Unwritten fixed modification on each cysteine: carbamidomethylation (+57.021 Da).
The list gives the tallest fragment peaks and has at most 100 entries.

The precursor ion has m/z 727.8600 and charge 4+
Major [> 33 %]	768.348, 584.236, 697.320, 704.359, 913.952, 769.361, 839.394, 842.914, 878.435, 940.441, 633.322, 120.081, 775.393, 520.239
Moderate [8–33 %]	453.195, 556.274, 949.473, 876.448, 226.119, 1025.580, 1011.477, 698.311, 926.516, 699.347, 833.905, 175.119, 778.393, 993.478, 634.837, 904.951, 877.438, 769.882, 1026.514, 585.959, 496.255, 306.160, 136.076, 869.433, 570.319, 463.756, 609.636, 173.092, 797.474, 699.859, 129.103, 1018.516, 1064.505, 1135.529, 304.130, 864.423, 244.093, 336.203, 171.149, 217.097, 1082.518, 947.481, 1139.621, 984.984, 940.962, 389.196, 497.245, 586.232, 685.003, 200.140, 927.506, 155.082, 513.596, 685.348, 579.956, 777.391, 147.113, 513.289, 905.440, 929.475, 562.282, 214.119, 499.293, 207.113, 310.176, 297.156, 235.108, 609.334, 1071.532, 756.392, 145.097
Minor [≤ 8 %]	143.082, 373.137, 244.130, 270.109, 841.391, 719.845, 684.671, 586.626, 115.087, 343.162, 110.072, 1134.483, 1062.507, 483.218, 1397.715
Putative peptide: VVHKSFVEVNEEGTEAAAATAAIMM[+15.9949]MR
Confidence: 75%
Alternatives: VVHKSFVEVNEEGTEAAAATAAIMMM[+15.9949]R, 20%
Too few site-determining ions to place the modification firmly.
Annotation (best match):
immonium H	110.072
internal-AA-CO	115.087
immonium F	120.081
internal-AA	143.082
internal-AT-CO	145.097
internal-AT-H2O	155.082
a2	171.149
internal-AT	173.092
y1	175.119
internal-SF-CO	207.113
internal-VN	214.119
internal-SF-H2O	217.097
internal-AAT-H2O	226.119
internal-SF	235.108
internal-NE	244.093
internal-AAT	244.130
y2	306.160
b3	336.203
internal-EVN	343.162
internal-NEE	373.137
y3-CH4SO	389.196
y3	453.195
b8^2	463.756
y9-H2O^2	497.245
b9^2	513.289
y4-CH4SO	520.239
b15^3	562.282
b10^2	570.319
y4	584.236
b16^3	585.959
b17^3	609.636
b18^3	633.322
b11^2	634.837
y5	697.320
b12^2	699.347
y6-CH4SO	704.359
y6	768.348
b14-NH3^2	769.882
y7-CH4SO	775.393
b14^2	778.393
b7	797.474
b15-H2O^2	833.905
y7	839.394
b15^2	842.914
b16-H2O^2	869.433
y8-CH4SO	876.448
b16^2	878.435
b17-H2O^2	904.951
b17-NH3^2	905.440
b17^2	913.952
b8	926.516
y8	940.441
b18-NH3^2	940.962
y9-CH4SO	947.481
b18^2	949.473
b19^2	984.984
y9-H2O	993.478
y9	1011.477
y10-CH4SO	1018.516
b9	1025.580
b20-H2O^2	1026.514
b21-NH3^2	1062.507
y10-H2O	1064.505
y10	1082.518
y11-H2O	1135.529
b10	1139.621
b12	1397.715

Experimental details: The sample was obtained from Homo sapiens. The proteins were cleaved with trypsin. Fragmented by HCD.